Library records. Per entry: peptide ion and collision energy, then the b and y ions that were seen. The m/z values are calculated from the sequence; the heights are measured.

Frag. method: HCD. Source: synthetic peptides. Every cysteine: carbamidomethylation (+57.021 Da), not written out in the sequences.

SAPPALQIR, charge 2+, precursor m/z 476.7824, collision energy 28
159.076|2 [b(2)], 349.221|8 [y(6)²⁺], 397.748|100 [y(7)²⁺], 600.383|2 [y(5)], 697.436|12 [y(6)], 794.488|5 [y(7)]

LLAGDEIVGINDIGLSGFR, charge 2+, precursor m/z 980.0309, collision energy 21
175.119|6 [y(1)], 227.175|10 [b(2)], 298.213|4 [b(3)], 322.187|2 [y(2)], 355.234|2 [b(4)], 379.209|12 [y(3)], 466.241|23 [y(4)], 470.261|11 [b(5)], 579.325|6 [y(5)], 599.304|30 [b(6)]
636.346|40 [y(6)], 712.388|49 [b(7)], 749.430|11 [y(7)], 811.456|57 [b(8)], 831.428|5 [y(16)²⁺], 864.457|10 [y(8)], 866.947|22 [y(17)²⁺], 868.477|18 [b(9)], 923.489|2 [y(18)²⁺], 978.500|61 [y(9)]
981.562|25 [b(10)], 1091.584|14 [y(10)], 1095.604|3 [b(11)], 1148.606|100 [y(11)], 1210.631|5 [b(12)], 1247.674|55 [y(12)], 1323.715|8 [b(13)], 1360.758|11 [y(13)], 1380.737|2 [b(14)], 1489.801|5 [y(14)]
1493.821|4 [b(15)], 1580.853|2 [b(16)], 1661.849|3 [y(16)], 1732.886|2 [y(17)]

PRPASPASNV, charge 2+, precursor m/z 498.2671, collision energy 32
118.086|27 [y(1)], 232.129|47 [y(2)], 254.161|47 [b(2)], 339.190|51 [b(7)²⁺], 439.728|55 [b(9)²⁺], 509.283|100 [b(5)], 677.373|88 [b(7)], 764.405|58 [b(8)], 878.448|66 [b(9)]

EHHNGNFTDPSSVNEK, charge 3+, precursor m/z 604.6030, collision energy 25
345.141|6 [b(6)²⁺], 380.695|70 [y(7)²⁺], 418.675|26 [b(7)²⁺], 438.209|13 [y(8)²⁺], 469.199|26 [b(8)²⁺], 518.211|26 [b(4)], 526.713|64 [b(9)²⁺], 575.232|4 [b(5)], 576.299|4 [y(5)], 663.331|11 [y(6)]
689.275|11 [b(6)], 760.384|100 [y(7)], 836.343|6 [b(7)], 875.411|43 [y(8)], 976.458|17 [y(9)], 1052.418|17 [b(9)]

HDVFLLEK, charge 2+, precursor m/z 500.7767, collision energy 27
147.113|85 [y(1)], 253.093|100 [b(2)], 276.155|53 [y(2)], 306.661|3 [b(5)²⁺], 352.162|28 [b(3)], 363.203|4 [b(6)²⁺], 389.239|26 [y(3)], 499.230|35 [b(4)], 502.324|11 [y(4)], 612.314|73 [b(5)]
649.392|18 [y(5)], 725.398|49 [b(6)], 748.460|44 [y(6)], 854.441|28 [b(7)], 863.487|68 [y(7)]

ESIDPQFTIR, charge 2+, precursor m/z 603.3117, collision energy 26
175.119|6 [y(1)], 217.082|9 [b(2)], 288.203|3 [y(2)], 330.166|2 [b(3)], 381.219|47 [y(6)²⁺], 389.251|10 [y(3)], 438.732|12 [y(7)²⁺], 445.193|9 [b(4)], 495.274|3 [y(8)²⁺], 536.319|13 [y(4)]
664.378|6 [y(5)], 761.430|100 [y(6)], 876.457|40 [y(7)], 989.541|10 [y(8)], 1076.573|1 [y(9)]

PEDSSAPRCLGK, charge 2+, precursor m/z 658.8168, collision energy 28
147.113|14 [y(1)], 204.134|30 [y(2)], 227.103|61 [b(2)], 317.218|6 [y(3)], 342.130|68 [b(3)], 429.162|27 [b(4)], 444.740|2 [y(8)²⁺], 477.249|6 [y(4)], 488.256|29 [y(9)²⁺], 500.711|6 [b(9)²⁺]
516.194|11 [b(5)], 545.769|72 [y(10)²⁺], 557.253|15 [b(10)²⁺], 585.764|14 [b(11)²⁺], 587.231|20 [b(6)], 610.290|50 [y(11)²⁺], 633.350|6 [y(5)], 684.284|3 [b(7)], 730.403|100 [y(6)], 801.440|34 [y(7)]
840.385|4 [b(8)], 888.472|36 [y(8)], 975.504|52 [y(9)], 1000.415|7 [b(9)], 1090.531|89 [y(10)], 1113.499|22 [b(10)], 1170.521|18 [b(11)], 1219.574|30 [y(11)]

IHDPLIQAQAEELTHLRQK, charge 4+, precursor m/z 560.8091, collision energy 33
147.113|7 [y(1)], 251.150|20 [b(2)], 275.171|5 [y(2)], 288.661|1 [b(5)²⁺], 341.211|2 [y(5)²⁺], 345.203|6 [b(6)²⁺], 366.177|31 [b(3)], 391.735|3 [y(6)²⁺], 409.232|6 [b(7)²⁺], 431.272|10 [y(3)]
444.751|3 [b(8)²⁺], 448.277|7 [y(7)²⁺], 463.230|14 [b(4)], 512.799|8 [y(8)²⁺], 544.357|11 [y(4)], 555.641|1 [y(14)³⁺], 576.314|100 [b(5)], 577.320|40 [y(9)²⁺], 612.838|53 [y(10)²⁺], 673.341|1 [b(12)²⁺]
676.868|25 [y(11)²⁺], 681.415|16 [y(5)], 689.398|35 [b(6)], 712.386|79 [y(12)²⁺], 776.416|28 [y(13)²⁺], 782.463|19 [y(6)], 817.457|9 [b(7)], 832.958|4 [y(14)²⁺], 888.494|3 [b(8)], 889.500|2 [y(15)²⁺]
895.547|7 [y(7)], 1024.590|9 [y(8)], 1153.632|7 [y(9)], 1224.670|8 [y(10)]

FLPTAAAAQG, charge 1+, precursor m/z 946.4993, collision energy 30
204.098|34 [y(2)], 261.160|27 [b(2)], 346.172|17 [y(4)], 358.213|27 [b(3)], 417.209|45 [y(5)], 459.260|14 [b(4)], 488.246|78 [y(6)], 530.297|36 [b(5)], 601.334|98 [b(6)], 672.372|73 [b(7)]
686.347|100 [y(8)], 743.409|57 [b(8)]

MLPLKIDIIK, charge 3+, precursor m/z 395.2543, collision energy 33
147.113|85 [y(1)], 245.132|27 [b(2)], 260.197|38 [y(2)], 365.247|9 [y(6)²⁺], 373.281|22 [y(3)], 421.789|13 [y(7)²⁺], 470.315|85 [y(8)²⁺], 488.308|35 [y(4)], 526.858|5 [y(9)²⁺], 601.392|57 [y(5)]
729.487|100 [y(6)], 842.571|55 [y(7)]

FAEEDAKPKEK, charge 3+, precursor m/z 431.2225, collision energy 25
147.113|3 [y(1)], 219.113|19 [b(2)], 251.155|1 [y(4)²⁺], 276.155|2 [y(2)], 348.155|3 [b(3)], 350.721|19 [y(6)²⁺], 408.235|4 [y(7)²⁺], 472.756|11 [y(8)²⁺], 501.303|21 [y(4)], 537.277|72 [y(9)²⁺]
572.796|100 [y(10)²⁺], 592.225|4 [b(5)], 629.398|2 [y(5)], 700.435|2 [y(6)], 815.462|3 [y(7)], 944.505|2 [y(8)]